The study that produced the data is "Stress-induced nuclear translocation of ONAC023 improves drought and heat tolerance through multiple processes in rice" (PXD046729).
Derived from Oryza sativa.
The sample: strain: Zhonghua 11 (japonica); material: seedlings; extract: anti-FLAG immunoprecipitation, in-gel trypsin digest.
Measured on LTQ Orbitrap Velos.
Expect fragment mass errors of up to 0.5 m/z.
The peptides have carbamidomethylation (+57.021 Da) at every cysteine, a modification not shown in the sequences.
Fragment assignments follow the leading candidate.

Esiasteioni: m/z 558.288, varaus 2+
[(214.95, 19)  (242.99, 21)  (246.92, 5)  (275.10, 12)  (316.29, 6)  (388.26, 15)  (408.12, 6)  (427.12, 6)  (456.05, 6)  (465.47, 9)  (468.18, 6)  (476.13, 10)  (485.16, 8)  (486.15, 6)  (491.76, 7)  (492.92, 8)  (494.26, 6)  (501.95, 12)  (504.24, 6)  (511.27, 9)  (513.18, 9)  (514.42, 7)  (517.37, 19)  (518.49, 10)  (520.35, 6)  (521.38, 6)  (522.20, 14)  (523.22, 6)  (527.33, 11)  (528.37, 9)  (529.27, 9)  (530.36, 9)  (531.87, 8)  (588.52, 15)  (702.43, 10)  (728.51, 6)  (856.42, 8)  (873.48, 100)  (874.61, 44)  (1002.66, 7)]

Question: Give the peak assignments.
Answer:
* 492.92 = y7-H2O²⁺
* 501.95 = y7²⁺
* 517.37 = y4
* 856.42 = b6
* 873.48 = y6
* 874.61 = y6 isotope
* 1002.66 = y7

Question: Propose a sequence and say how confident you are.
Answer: IELY[Phospho]KEIK
ID confidence: 0.98

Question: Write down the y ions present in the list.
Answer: y4, y6 and y7.

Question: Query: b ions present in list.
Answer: b6.

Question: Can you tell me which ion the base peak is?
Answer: m/z 873.48 corresponds to y6, i.e. the last 6 residues (LYKEIK), charge 1+.

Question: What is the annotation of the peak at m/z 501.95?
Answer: The peak at m/z 501.95 is the ion y7²⁺, which here means the last 7 residues (ELYKEIK), charge 2+.